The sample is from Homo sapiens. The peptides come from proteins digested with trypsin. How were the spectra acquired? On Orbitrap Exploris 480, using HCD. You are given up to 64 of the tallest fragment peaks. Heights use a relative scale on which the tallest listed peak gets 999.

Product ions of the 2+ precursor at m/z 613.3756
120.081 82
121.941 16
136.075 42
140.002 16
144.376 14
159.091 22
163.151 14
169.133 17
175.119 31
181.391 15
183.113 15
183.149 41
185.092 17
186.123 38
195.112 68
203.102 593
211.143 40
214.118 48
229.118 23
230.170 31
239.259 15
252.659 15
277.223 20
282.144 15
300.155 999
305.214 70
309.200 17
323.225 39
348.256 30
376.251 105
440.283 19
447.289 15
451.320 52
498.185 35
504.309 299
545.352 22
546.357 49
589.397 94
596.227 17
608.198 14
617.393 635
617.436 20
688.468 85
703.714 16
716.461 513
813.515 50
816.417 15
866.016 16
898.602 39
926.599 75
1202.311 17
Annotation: 203.102: y2 +PS | 300.155: y3 +P | 376.251: b1 +(+304.21)-A | 504.309: b2 +Q | 617.393: b3 +L | 716.461: b4 +V | 813.515: b5 +P | 926.599: b6 +L | 185.092: y2-H2O | 282.144: y3-H2O | 348.256: a1 | 589.397: a3 | 688.468: a4 | 898.602: a6 | 183.149: internal PL-CO | 195.112: internal PP | 211.143: internal PL | 305.214: cleaved tag
Match: (+304.21)-AQLVPLPPS - very high
Modifications: a TMTpro tag on the N-terminus; Calculated mass: 1224.7403 Da; Intensity explained: 82%; Cleavages seen: 7 of 8; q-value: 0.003; Observed mass: 1224.737 Da; Order not shown by the fragments: P8-S9